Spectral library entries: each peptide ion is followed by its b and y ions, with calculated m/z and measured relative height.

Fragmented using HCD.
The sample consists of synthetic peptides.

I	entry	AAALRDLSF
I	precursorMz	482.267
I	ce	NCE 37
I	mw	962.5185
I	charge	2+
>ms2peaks
143.081/6000 (b2)
166.086/8398 (y1)
214.119/1600 (b3)
253.118/3000 (y2)
327.203/200 (b4)
483.304/700 (b5)
598.331/5698 (b6)
637.330/1999 (y5)
711.415/1800 (b7)
750.414/3601 (y6)
798.447/1899 (b8)
821.452/9999 (y7)
892.489/2400 (y8)

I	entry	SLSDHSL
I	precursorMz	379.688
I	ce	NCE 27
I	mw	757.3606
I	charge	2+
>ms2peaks
110.071/800 (imm H)
132.102/400 (y1)
201.123/2199 (b2)
219.134/300 (y2)
336.172/300 (y6^2)
356.193/2099 (y3)
471.220/500 (y4)
540.241/3000 (b5)
558.252/9999 (y5)
671.336/600 (y6)

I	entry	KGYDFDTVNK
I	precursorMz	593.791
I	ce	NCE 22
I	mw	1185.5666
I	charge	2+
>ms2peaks
147.113/3246 (y1)
186.124/909 (b2)
261.156/6363 (y2)
349.187/909 (b3)
360.224/779 (y3)
461.272/7013 (y4)
464.214/3636 (b4)
611.282/779 (b5)
723.367/3636 (y6)
726.309/6103 (b6)
827.357/1558 (b7)
838.394/1298 (y7)
926.425/5713 (b8)
1001.457/1428 (y8)
1040.468/2726 (b9)
1058.479/9999 (y9)

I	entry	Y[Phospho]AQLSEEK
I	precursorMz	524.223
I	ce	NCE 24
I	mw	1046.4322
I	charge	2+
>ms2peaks
147.113/1000 (y1)
276.155/1500 (y2)
315.074/3899 (b2)
367.190/1200 (y6^2)
402.709/200 (y7^2)
405.198/1100 (y3)
443.133/4899 (b3)
492.230/9398 (y4)
556.217/1999 (b4)
605.314/9999 (y5)
643.249/200 (b5)
733.373/5497 (y6)
772.291/200 (b6)
804.410/1300 (y7)
901.334/300 (b7)

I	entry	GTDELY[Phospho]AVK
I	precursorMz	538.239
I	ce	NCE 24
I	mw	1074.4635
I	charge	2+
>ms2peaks
147.113/2500 (y1)
159.076/4099 (b2)
246.181/800 (y2)
274.103/1200 (b3)
317.218/1300 (y3)
337.170/200 (y5^2)
401.691/200 (y6^2)
403.146/1300 (b4)
459.204/2900 (y7^2)
509.728/1600 (y8^2)
516.230/600 (b5)
560.248/7099 (y4)
673.332/6699 (y5)
759.260/200 (b6)
802.375/2600 (y6)
830.297/500 (b7)
917.402/9999 (y7)
929.365/600 (b8)